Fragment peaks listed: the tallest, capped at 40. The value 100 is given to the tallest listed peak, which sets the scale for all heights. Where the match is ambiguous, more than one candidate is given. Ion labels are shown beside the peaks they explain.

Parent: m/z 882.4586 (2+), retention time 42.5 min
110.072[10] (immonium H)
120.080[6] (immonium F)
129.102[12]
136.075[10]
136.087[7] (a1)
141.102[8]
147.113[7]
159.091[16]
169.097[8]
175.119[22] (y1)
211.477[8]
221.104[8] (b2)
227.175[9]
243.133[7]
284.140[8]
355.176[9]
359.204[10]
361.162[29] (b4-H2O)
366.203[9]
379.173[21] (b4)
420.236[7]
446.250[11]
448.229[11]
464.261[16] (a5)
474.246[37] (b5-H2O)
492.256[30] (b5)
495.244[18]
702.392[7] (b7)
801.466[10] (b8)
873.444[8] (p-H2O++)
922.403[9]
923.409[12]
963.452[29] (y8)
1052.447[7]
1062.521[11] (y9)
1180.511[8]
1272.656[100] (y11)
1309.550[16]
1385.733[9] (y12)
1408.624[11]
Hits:
1. [Delta:H(2)C(2)]-HGGTIPIVPTAEFQDR, 35%
2. something else, 65%
Precursor neutral mass: 1762.903 Da

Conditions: organism=Homo sapiens. Experimental condition: extract: 3-10 kDa ultrafiltration fraction. Proteolysis: trypsin. Measured on Orbitrap Fusion Lumos (HCD).